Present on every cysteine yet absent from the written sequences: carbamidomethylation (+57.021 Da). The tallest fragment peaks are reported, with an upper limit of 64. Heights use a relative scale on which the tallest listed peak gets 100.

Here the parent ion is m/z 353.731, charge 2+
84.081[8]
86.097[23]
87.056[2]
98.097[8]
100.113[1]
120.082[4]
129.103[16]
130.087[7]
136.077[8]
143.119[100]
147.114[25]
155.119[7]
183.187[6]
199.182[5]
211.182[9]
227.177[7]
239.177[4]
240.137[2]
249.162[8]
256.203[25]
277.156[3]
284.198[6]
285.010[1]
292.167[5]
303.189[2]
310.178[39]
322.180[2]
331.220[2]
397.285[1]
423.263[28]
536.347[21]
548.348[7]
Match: GLIIPPP - 70%; or other - 30%
Measured neutral mass: 705.447 Da
Fragment annotation:
m/z 86.10: imm L/I
m/z 143.12: a(2)
m/z 199.18: internal-LI-CO
m/z 227.18: internal-LI
m/z 256.20: a(3)
m/z 284.20: b(3)
m/z 292.17: y(3)-H2O
m/z 310.18: y(3)
m/z 397.29: b(4)
m/z 423.26: y(4)
m/z 536.35: y(5)

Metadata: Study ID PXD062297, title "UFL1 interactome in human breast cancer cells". The sample was obtained from Homo sapiens. Peptides were generated by digestion with trypsin. MS instrument: Q Exactive | fragmentation: HCD.